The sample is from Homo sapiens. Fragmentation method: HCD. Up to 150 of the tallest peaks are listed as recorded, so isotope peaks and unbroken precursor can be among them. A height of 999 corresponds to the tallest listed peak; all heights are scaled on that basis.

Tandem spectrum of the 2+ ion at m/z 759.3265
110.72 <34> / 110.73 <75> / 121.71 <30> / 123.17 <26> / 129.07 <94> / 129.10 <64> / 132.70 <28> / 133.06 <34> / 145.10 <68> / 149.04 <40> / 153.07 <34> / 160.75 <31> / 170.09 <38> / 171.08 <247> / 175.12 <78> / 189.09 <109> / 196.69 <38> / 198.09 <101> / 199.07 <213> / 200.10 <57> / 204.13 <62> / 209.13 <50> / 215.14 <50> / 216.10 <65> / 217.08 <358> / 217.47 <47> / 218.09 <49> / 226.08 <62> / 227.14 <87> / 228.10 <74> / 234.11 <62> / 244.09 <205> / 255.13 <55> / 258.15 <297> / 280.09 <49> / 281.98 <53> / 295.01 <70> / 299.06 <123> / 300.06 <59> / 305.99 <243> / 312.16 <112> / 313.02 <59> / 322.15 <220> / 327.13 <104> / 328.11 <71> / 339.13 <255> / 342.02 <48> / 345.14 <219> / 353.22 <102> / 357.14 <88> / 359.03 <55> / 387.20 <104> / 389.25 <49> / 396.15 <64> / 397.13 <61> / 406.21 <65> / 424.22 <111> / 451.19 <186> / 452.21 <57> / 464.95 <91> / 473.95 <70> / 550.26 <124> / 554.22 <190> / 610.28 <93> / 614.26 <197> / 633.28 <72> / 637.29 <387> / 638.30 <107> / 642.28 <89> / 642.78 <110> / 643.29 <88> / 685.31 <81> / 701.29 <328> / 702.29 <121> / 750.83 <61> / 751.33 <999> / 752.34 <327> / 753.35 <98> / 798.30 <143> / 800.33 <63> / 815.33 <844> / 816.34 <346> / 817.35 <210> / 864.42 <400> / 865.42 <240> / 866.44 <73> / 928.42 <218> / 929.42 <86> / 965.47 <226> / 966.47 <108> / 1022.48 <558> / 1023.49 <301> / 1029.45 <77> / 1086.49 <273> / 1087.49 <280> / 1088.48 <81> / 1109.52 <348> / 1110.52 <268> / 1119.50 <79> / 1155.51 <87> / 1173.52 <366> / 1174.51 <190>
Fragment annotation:
  175.12 y1+ +R
  322.15 y2+ +M[Oxidation]
  451.19 y3+ +E
  614.26 y4+ +Y
  701.29 y5+ +S
  815.33 y6+ +N
  928.42 y7+ +I
  1029.45 y8+ +T
  1086.49 y9+ +G
  1173.52 y10+ +S
  217.08 b2+ +TD
  345.14 b3+ +Q
  258.15 y2-CH4SO+
  387.20 y3-CH4SO+
  550.26 y4-CH4SO+
  637.29 y5-CH4SO+
  751.33 y6-CH4SO+
  798.30 y6-NH3+
  864.42 y7-CH4SO+
  965.47 y8-CH4SO+
  1022.48 y9-CH4SO+
  1109.52 y10-CH4SO+
  1155.51 y10-H2O+
  642.28 y11-H2O++
  642.78 y11-NH3++
  199.07 b2-H2O+
  327.13 b3-H2O+
  328.11 b3-NH3+
  685.31 b7-H2O+
  800.33 b8-NH3+
  189.09 a2+
  218.09 b2+ isotope
  638.30 y5-CH4SO+ isotope
  643.29 y11-NH3++ isotope
  702.29 y5+ isotope
  752.34 y6-CH4SO+ isotope
  816.34 y6+ isotope
  817.35 y6+ 2nd isotope
  865.42 y7-CH4SO+ isotope
  929.42 y7+ isotope
  966.47 y8-CH4SO+ isotope
  1023.49 y9-CH4SO+ isotope
  1087.49 y9+ isotope
  1110.52 y10-CH4SO+ isotope
Putative peptide: TDQSGTINSYEM[Oxidation]R
Estimated confidence: high
PTMs: oxidation on M12 | Chemical formula: C60H96N18O26S | Precursor neutral mass: 1516.638 Da | Order taken from the database: T1-D2